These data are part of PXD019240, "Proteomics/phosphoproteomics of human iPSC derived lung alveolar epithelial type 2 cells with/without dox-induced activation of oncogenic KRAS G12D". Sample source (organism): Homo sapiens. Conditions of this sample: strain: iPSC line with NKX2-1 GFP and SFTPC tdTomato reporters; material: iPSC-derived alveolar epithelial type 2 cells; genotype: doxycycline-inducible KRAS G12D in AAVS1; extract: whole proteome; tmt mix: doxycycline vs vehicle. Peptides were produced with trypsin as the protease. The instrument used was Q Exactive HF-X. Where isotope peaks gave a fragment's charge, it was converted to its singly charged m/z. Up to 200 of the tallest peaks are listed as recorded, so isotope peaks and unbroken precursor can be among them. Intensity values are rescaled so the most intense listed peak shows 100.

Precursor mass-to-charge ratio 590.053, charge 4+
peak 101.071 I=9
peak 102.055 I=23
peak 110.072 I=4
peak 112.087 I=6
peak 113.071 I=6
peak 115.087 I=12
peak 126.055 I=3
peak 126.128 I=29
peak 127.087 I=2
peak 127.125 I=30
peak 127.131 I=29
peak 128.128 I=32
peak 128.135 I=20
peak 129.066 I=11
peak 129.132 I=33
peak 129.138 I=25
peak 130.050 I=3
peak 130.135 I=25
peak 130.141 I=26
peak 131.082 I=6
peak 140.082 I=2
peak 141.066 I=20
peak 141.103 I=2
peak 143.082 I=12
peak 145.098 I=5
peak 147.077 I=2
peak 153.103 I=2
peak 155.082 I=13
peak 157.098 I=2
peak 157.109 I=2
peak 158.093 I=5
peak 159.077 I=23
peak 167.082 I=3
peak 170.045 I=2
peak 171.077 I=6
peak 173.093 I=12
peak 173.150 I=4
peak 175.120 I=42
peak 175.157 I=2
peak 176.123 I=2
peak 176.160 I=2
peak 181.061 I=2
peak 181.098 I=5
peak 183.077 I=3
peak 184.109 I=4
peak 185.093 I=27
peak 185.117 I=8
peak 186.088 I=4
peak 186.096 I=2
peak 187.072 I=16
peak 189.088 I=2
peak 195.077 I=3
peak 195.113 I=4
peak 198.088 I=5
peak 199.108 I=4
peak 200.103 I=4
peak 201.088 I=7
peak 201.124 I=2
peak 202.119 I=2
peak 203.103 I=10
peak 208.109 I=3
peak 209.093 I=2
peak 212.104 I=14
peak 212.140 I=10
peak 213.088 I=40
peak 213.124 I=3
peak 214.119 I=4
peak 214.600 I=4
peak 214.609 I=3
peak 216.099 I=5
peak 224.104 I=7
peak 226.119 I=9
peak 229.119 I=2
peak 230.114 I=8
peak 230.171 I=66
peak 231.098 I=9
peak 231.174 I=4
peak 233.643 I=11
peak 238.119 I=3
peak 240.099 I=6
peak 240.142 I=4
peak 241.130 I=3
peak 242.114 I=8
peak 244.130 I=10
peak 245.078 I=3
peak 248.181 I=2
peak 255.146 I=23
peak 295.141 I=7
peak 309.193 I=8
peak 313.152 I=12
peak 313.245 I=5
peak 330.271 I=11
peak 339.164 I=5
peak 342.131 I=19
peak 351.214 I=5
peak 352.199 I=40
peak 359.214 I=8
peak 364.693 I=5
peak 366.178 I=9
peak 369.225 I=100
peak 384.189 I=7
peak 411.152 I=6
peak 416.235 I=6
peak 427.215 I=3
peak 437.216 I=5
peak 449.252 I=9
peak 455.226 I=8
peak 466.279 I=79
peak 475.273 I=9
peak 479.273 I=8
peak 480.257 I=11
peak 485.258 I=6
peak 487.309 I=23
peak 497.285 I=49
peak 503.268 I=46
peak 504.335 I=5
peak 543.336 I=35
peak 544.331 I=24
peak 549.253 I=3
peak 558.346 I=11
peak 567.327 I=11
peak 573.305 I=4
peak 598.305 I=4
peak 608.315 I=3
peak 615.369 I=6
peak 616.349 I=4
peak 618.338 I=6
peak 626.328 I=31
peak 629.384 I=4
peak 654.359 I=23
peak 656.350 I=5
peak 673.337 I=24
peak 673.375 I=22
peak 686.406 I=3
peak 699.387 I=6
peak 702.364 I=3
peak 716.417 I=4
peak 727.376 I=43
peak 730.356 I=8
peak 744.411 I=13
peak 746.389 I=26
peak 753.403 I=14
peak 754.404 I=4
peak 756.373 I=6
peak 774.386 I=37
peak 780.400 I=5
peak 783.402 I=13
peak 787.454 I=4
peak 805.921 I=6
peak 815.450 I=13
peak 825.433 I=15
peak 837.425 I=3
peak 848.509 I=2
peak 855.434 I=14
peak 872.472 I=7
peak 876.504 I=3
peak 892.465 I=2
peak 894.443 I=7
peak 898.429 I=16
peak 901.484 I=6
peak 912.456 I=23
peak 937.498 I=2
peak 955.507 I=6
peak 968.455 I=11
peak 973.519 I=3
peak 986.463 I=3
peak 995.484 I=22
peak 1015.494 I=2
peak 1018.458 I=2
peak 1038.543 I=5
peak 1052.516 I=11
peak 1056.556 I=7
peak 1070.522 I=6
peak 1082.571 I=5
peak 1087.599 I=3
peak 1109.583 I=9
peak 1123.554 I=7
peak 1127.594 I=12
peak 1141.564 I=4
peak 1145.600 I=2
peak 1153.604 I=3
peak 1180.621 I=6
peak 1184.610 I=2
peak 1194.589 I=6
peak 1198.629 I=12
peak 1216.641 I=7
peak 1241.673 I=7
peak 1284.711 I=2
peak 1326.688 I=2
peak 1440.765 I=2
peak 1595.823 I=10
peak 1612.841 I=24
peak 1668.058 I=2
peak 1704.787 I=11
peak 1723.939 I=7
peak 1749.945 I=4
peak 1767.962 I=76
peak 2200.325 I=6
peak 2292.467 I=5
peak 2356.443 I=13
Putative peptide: GEK[+229.1629]EAAGTTAAAGTGGATEQPPR
Estimated confidence: 99%
Calculated monoisotopic mass: 2356.1822 Da | Cleavages seen: 18 of 22 | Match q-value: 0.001 | Source protein: U4/U6.U5 tri-snRNP-associated protein 1 (SART1, O43290) | Protein's organism: Homo sapiens | Observed mass: 2356.183 Da
Peak labels:
- imm Q, 101.071
- imm E, 102.055
- imm R-NH3, 112.087
- reporter, 126.128
- reporter, 127.125
- reporter, 127.131
- reporter, 128.128
- reporter, 128.135
- reporter, 129.132
- reporter, 129.138
- reporter, 130.135
- reporter, 130.141
- y1-H2O+, 157.109
- y1-NH3+, 158.093
- a2+, 159.077
- y1+, 175.120
- y1+ iso1, 176.123
- y3++, 185.117
- GGA internal, 186.088
- b2+, 187.072
- GTG-H2O internal, 198.088
- AAG internal, 200.103
- AGT-H2O internal, 212.104
- AAA internal, 214.119
- GTG internal, 216.099
- TAA-H2O internal, 226.119
- AGT internal, 230.114
- intact tag, 230.171
- intact tag iso1, 231.174
- TAA internal, 244.130
- y2-NH3+, 255.146
- y3-H2O+, 351.214
- y3-NH3+, 352.199
- y3+, 369.225
- y4-H2O+, 479.273
- y4-NH3+, 480.257
- y4+, 497.285
- b3+, 544.331
- K[+229.1629]EA internal, 558.346
- b10++, 573.305
- y5-H2O+, 608.315
- EK[+229.1629]E internal, 616.349
- y5+, 626.328
- K[+229.1629]EAA internal, 629.384
- b4-NH3+, 656.350
- b4+, 673.375
- a5+, 716.417
- y6+, 727.376
- b5+, 744.411
- b16++, 780.400
- a6+, 787.454
- b6+, 815.450
- y8-H2O+, 837.425
- y8+, 855.434
- b7+, 872.472
- y9-H2O+, 894.443
- y20-H2O++, 898.429
- y9+, 912.456
- b8-H2O+, 955.507
- b8+, 973.519
- y10-H2O+, 995.484
- y11-H2O+, 1052.516
- b9-H2O+, 1056.556
- y11+, 1070.522
- y12-H2O+, 1123.554
- b10-H2O+, 1127.594
- y12+, 1141.564
- b10+, 1145.600
- y13-H2O+, 1194.589
- b11-H2O+, 1198.629
- b11+, 1216.641
- b13-H2O+, 1326.688